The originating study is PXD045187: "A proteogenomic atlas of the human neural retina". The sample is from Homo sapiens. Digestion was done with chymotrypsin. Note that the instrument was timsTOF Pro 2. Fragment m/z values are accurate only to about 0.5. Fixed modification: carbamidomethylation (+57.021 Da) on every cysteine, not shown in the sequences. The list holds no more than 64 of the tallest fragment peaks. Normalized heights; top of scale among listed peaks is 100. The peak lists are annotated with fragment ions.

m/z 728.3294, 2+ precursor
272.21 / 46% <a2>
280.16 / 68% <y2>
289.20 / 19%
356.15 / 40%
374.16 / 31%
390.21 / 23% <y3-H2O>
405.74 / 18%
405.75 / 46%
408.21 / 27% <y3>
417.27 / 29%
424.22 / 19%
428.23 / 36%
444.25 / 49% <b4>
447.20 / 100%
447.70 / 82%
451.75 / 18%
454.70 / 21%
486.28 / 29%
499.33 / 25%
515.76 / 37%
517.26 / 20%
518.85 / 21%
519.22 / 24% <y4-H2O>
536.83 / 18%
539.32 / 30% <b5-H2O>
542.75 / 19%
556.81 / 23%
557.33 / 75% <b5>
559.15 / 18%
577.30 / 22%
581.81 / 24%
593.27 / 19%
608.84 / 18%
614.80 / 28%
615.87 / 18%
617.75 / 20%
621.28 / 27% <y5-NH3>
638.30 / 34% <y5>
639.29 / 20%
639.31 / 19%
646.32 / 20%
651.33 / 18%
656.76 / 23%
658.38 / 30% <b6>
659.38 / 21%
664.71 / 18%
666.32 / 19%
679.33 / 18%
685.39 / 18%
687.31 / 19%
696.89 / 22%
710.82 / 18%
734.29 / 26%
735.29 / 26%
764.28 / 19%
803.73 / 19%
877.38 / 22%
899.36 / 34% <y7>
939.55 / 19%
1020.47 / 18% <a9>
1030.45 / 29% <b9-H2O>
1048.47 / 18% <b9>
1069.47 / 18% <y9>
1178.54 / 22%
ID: WLSGLTCTEQNF
Certainty: very high
Modified residues: only the fixed ones; Matched intensity: 31%; Bond coverage: 7 of 11; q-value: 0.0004; Protein match: S-formylglutathione hydrolase (ESD, P10768); Protein positions: 50-61; Observed mass: 1454.644 Da